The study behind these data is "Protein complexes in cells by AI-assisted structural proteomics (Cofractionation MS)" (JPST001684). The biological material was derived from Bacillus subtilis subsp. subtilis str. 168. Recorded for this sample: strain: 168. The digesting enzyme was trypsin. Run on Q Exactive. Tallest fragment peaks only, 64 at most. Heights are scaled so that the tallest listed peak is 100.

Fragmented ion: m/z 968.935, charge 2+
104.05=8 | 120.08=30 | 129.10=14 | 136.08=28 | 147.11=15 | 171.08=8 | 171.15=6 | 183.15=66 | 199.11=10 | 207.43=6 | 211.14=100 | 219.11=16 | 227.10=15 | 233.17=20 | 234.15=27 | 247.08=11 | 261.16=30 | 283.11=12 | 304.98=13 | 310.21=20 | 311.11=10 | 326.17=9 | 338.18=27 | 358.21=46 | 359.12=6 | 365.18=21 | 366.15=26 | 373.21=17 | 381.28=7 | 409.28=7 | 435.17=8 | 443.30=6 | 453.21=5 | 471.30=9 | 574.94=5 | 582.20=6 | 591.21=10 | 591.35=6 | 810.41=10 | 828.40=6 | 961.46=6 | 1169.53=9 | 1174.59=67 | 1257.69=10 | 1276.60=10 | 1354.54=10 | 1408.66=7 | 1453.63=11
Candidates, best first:
- AFM[Oxidation]YSM[Oxidation]PDAWNLLMSK (0.99)
Share of listed intensity explained: 37% | Backbone bonds with an ion: 8 of 15 | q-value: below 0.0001 | Measured neutral mass: 1935.855 Da
Peak annotations:
immonium M	104.05
immonium F	120.08
y1-18	129.10
immonium Y	136.08
y1	147.11
b2	219.11
y2	234.15
internal LLM	358.21
y3	365.18
b3	366.15
y5	591.35
y10	1174.59
y12	1408.66